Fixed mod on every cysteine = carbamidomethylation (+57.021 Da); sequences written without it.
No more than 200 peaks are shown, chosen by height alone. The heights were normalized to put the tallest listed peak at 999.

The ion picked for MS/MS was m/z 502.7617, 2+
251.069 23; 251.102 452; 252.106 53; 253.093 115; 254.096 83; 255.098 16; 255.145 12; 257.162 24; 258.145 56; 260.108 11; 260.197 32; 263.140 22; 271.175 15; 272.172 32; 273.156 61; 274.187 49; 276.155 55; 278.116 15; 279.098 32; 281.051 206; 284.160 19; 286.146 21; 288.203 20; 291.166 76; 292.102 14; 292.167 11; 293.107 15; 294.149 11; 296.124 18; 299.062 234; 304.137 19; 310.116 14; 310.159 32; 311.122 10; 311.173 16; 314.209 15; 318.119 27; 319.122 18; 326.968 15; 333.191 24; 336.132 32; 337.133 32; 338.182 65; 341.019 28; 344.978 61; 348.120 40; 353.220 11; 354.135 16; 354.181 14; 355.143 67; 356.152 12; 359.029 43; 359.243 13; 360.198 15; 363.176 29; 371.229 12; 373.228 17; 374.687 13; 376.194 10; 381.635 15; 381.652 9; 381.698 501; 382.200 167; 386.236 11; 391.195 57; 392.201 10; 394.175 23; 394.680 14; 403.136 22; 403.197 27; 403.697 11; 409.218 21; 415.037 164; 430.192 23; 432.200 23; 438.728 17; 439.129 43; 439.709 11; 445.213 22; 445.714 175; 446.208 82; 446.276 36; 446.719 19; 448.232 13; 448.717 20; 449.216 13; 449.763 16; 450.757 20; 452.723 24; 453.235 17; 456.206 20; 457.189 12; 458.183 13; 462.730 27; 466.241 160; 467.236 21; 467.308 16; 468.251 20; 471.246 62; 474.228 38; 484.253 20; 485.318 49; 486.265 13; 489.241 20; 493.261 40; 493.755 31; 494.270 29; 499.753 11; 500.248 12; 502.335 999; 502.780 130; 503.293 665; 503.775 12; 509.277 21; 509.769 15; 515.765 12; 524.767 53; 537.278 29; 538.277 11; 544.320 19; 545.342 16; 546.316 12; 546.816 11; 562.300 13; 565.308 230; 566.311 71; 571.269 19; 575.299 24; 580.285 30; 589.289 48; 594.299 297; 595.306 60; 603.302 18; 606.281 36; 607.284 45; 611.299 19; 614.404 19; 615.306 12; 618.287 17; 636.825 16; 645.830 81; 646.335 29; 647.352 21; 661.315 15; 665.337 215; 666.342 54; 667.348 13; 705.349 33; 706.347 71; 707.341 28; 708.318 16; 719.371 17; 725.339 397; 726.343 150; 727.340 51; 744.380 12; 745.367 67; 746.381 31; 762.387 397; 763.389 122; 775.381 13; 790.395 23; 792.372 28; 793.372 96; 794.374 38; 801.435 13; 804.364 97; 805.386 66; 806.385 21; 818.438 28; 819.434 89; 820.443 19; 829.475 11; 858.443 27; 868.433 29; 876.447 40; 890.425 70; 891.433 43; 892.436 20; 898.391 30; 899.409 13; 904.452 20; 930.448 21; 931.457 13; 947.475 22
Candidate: IEPAGGASFR 98%
Elemental formula: C44H69N13O14 | Theoretical neutral mass: 1003.5087 Da | Error: +0.2 ppm | Matched intensity: 19% | Bond coverage: 5 of 9 | Species: Myxococcus xanthus | Order not fixed by the main ion series: I1-E2, G6-A7, S8-R10
What each peak is: 381.698 is y8++; 382.200 is y8++ M+1; 409.218 is y3; 493.755 is precursor-H2O++; 537.278 is y5; 538.277 is y5 M+1; 594.299 is y6; 595.306 is y6 M+1; 665.337 is y7; 666.342 is y7 M+1; 667.348 is y7 M+2; 744.380 is y8-H2O; 745.367 is y8-NH3; 762.387 is y8; 763.389 is y8 M+1

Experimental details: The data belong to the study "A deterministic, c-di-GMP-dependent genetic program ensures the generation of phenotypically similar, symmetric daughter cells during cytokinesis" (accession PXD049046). The sample comes from Myxococcus xanthus. Sample conditions: material: cells; treatment: biotin 100 µM and cephalexin 35 µg/ml; time: 4 h; medium: 1% CTT liquid medium; extract: streptavidin enrichment of biotinylated proteins, on-bead tryptic digest. Proteins were proteolysed with trypsin. Spectra were recorded on Orbitrap Exploris 480 using HCD fragmentation.